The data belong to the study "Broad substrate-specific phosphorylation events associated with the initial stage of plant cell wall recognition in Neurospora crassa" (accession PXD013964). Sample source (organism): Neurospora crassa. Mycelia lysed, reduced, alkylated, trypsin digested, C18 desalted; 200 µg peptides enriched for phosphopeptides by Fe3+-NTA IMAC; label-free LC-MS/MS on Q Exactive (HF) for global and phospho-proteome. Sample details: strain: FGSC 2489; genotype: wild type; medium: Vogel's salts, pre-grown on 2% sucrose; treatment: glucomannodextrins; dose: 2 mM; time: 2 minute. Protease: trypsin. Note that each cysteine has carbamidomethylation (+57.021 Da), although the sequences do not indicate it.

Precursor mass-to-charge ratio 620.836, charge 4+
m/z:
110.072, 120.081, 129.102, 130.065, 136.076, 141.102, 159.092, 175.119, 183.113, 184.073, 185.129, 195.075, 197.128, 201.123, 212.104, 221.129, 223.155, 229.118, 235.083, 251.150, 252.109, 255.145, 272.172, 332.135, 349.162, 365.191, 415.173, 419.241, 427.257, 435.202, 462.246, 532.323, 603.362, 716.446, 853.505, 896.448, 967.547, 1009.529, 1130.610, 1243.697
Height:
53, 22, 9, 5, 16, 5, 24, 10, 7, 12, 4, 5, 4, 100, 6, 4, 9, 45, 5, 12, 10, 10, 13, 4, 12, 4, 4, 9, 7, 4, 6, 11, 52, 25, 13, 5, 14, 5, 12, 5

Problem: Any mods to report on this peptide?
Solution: No, none.

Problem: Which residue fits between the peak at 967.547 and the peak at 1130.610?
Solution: The gap is 163.063, which matches tyrosine (Y), residue mass 163.063.

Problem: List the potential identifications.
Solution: DLIPNHLTFWLYNHIALFPR, probability 99%

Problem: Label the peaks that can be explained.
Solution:
* 110.072 = imm(H)
* 120.081 = imm(F)
* 136.076 = imm(Y)
* 159.092 = imm(W)
* 175.119 = y(1)
* 185.129 = int(IA)
* 201.123 = a(2)
* 212.104 = int(PN)
* 223.155 = int(HL-CO)
* 229.118 = b(2)
* 251.150 = int(HL)
* 252.109 = int(NH)
* 255.145 = y(2)-NH3
* 272.172 = y(2)
* 349.162 = int(PNH)
* 365.191 = int(NHL)
* 415.173 = int(YNH)
* 419.241 = y(3)
* 427.257 = y(7)(2+)
* 435.202 = int(TFW)
* 462.246 = int(IPNH)
* 532.323 = y(4)
* 603.362 = y(5)
* 716.446 = y(6)
* 853.505 = y(7)
* 967.547 = y(8)
* 1130.610 = y(9)
* 1243.697 = y(10)

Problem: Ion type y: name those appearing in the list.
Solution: y1, y2, y3, y4, y5, y6, y7, y8, y9 and y10.